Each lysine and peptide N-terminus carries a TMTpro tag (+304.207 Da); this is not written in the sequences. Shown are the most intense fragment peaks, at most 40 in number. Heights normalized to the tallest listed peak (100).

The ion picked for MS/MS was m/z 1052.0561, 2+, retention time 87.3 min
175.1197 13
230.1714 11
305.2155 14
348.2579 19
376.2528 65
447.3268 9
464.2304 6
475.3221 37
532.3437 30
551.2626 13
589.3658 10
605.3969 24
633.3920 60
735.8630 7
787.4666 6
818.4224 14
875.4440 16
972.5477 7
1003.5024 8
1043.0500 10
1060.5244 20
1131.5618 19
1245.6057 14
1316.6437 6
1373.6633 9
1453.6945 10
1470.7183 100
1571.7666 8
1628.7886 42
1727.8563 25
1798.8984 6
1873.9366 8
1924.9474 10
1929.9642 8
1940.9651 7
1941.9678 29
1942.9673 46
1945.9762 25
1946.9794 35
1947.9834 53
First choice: AVGTPGANAGGAGPGISAMSR
Confidence: 99%
Next best: -
Elemental formula: C81[13C]7H148N26[15N]2O29S; Intensity explained: 71%; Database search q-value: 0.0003; Measured neutral mass: 2102.098 Da
Peak identities: {"175.1197": "y1", "305.2155": "whole tag", "348.2579": "a1", "376.2528": "b1", "447.3268": "a2", "464.2304": "y4", "475.3221": "b2", "532.3437": "b3", "551.2626": "y5", "605.3969": "a4", "633.3920": "b4", "735.8630": "y17++", "787.4666": "b6", "818.4224": "y8", "875.4440": "y9", "972.5477": "b8", "1003.5024": "y11", "1043.0500": "parent-H2O++", "1060.5244": "y12", "1131.5618": "y13", "1245.6057": "y14", "1316.6437": "y15", "1373.6633": "y16", "1453.6945": "y17-NH3", "1470.7183": "y17", "1571.7666": "y18", "1628.7886": "y19", "1727.8563": "y20"}

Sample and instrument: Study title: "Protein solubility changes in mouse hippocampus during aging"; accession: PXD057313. Sample organism: Mus musculus. Conditions of this sample: run type: fraction series; material: hippocampus; fraction: 40. Enzyme used for proteolysis: trypsin. MS instrument: Orbitrap Exploris 480 | fragmentation: HCD.